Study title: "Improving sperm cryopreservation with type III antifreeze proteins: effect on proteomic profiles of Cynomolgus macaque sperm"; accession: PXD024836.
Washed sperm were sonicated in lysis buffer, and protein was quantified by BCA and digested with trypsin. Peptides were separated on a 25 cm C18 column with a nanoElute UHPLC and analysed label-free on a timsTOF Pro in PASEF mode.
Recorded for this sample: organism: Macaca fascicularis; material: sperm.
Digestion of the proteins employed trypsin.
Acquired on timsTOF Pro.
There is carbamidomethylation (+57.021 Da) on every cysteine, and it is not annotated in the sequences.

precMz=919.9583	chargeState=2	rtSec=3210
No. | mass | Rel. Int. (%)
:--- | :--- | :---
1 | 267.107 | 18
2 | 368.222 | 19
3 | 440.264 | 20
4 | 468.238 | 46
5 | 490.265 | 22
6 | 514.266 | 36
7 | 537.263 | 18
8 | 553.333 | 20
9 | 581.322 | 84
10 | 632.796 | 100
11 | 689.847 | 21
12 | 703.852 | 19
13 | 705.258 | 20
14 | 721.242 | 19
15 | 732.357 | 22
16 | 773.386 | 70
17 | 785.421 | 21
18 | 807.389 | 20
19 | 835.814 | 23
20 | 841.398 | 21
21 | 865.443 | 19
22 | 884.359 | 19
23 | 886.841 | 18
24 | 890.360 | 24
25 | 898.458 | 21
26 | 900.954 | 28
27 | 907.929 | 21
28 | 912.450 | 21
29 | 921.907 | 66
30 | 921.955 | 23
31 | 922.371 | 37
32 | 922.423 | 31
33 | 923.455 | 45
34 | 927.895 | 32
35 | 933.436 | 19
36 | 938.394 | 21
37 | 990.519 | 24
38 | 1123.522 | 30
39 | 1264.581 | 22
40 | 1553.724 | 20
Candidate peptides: no confident match